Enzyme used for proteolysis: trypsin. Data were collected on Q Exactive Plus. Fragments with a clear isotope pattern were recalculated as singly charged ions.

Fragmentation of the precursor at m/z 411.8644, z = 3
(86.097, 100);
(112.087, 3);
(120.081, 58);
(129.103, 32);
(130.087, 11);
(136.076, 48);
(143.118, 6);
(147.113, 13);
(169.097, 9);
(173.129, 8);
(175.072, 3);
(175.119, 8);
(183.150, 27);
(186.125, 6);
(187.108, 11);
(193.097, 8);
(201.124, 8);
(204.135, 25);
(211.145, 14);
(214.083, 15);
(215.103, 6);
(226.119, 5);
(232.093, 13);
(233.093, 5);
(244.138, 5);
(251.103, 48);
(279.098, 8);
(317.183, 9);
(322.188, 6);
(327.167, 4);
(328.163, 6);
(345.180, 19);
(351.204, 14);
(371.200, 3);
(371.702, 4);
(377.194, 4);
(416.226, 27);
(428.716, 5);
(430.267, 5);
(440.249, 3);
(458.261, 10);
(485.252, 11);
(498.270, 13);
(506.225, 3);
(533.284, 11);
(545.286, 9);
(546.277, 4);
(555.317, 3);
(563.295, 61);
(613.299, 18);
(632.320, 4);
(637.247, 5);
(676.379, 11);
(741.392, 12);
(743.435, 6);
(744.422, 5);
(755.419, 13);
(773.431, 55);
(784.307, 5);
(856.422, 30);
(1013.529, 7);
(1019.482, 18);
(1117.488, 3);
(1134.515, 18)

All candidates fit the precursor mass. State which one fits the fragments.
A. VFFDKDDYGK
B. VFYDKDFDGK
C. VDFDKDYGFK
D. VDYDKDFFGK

Answer: D, VDYDKDFFGK. b and y ions matched to peaks: 3 for A, 4 for B, 5 for C and 12 for D.

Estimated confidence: near certain
Annotated peaks: 147.11 [y_1] | 204.14 [y_2] | 351.20 [y_3] | 498.27 [y_4] | 613.30 [y_5] | 741.39 [y_6] | 371.20 [y_6 2+] | 856.42 [y_7] | 428.72 [y_7 2+] | 1019.48 [y_8] | 1134.52 [y_9] | 215.10 [b_2] | 129.10 [y_1-H2O] | 130.09 [y_1-NH3] | 186.13 [y_2-H2O] | 1117.49 [y_9-NH3] | 187.11 [a_2] | 506.23 [internal DKDF] | 120.08 [immonium F] | 136.08 [immonium Y]